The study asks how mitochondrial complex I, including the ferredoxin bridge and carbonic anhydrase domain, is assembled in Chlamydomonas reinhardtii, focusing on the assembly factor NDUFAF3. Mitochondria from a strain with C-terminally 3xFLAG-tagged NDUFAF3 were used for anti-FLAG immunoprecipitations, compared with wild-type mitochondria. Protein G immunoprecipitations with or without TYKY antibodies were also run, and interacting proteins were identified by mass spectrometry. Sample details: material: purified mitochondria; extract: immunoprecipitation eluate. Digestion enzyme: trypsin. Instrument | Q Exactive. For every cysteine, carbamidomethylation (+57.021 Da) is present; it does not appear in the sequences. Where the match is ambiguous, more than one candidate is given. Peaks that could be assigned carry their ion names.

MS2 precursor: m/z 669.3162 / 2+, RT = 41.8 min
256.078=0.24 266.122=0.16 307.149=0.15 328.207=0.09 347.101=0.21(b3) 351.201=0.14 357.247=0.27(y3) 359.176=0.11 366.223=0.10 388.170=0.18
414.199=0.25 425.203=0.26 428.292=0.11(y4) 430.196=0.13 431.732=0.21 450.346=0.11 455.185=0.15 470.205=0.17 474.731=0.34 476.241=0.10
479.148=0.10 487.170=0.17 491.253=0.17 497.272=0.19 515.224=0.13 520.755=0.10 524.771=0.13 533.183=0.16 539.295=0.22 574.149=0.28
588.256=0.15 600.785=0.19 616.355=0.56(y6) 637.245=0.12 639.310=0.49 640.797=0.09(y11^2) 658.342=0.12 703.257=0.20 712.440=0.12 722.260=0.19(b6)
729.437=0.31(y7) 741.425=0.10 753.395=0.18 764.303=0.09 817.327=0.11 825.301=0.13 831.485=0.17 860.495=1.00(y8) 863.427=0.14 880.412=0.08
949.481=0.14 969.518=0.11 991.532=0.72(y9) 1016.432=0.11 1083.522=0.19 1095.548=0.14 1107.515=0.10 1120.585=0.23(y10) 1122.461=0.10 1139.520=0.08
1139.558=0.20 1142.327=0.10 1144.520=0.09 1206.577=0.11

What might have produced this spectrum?
GCEMMLTSAPIK
Estimated confidence: near certain

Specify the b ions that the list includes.
b3 and b6.

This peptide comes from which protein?
Uncharacterized protein (CHLRE_16g695050v5, A0A2K3CS97), residues 159 to 170.

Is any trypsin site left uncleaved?
Count: 0.

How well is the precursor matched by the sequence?
Expected m/z 669.3167; deviation -0.8 ppm.